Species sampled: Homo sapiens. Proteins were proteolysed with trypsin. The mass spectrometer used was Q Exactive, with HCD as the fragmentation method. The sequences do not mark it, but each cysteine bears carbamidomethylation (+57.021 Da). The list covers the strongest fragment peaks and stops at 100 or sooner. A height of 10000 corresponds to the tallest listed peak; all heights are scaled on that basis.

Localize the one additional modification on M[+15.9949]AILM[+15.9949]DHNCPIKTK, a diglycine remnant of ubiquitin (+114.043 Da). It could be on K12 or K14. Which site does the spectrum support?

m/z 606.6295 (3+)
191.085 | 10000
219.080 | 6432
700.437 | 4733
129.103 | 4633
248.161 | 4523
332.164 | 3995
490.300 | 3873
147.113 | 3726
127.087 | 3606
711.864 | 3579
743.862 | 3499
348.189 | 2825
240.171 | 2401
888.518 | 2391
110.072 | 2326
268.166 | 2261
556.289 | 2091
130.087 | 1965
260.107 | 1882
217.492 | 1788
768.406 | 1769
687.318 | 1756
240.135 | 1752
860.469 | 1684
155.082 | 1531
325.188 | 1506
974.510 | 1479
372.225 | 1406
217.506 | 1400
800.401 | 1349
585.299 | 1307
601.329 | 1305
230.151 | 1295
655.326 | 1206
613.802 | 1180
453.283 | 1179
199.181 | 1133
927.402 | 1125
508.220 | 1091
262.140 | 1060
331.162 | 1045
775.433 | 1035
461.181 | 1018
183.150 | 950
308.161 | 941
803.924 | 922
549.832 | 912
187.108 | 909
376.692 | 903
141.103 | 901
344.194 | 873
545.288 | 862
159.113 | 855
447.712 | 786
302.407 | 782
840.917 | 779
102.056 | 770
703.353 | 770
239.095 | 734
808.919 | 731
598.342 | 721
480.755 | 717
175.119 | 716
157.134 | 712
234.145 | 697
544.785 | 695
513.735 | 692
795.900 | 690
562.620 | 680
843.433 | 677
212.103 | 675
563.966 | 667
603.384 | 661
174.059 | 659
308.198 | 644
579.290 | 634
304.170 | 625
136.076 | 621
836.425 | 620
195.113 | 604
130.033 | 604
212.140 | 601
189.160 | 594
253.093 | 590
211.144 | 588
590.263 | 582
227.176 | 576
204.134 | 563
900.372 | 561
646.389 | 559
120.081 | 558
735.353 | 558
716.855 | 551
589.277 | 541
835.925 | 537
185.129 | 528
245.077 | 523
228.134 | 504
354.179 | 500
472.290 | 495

Take y(1) at 147.113 and y(2) at 248.161: this evidence fits K12 and not K14. Localized to K12: M[+15.9949]AILM[+15.9949]DHNCPIK[+114.0429]TK.

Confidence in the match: high
Explained peaks:
y(1) +K: 147.113
y(2) +T: 248.161
y(3) +K[+114.0429]: 490.300
y(4) +I: 603.384
y(5) +P: 700.437
y(6) +C: 860.469
y(7) +N: 974.510
y(8)²⁺ +H: 556.289
y(9)²⁺ +D: 613.802
y(10)²⁺ +M[+15.9949]: 687.318
y(11)²⁺ +L: 743.862
y(12)²⁺ +I: 800.401
y(13)²⁺ +A: 835.925
b(2) +M[+15.9949]A: 219.080
b(3) +I: 332.164
y(1)-H2O: 129.103
y(1)-NH3: 130.087
y(2)-H2O: 230.151
y(3)-H2O: 472.290
y(6)-NH3: 843.433
y(11)-CH4SO²⁺: 711.864
y(11)-NH3²⁺: 735.353
y(12)-CH4SO²⁺: 768.406
y(13)-CH4SO²⁺: 803.924
b(2)-CH4SO: 155.082
b(3)-CH4SO: 268.166
a(2): 191.085
a(3): 304.170
precursor-CH4SO³⁺: 585.299
int AI-CO: 157.134
int PI-CO: 183.150
int AI: 185.129
int IL-CO: 199.181
int PI: 211.144
int IL: 227.176
int DH: 253.093
int K[+114.0429]T: 344.194
int PIK[+114.0429]: 453.283
H immonium: 110.072
y(13)²⁺ isotope: 836.425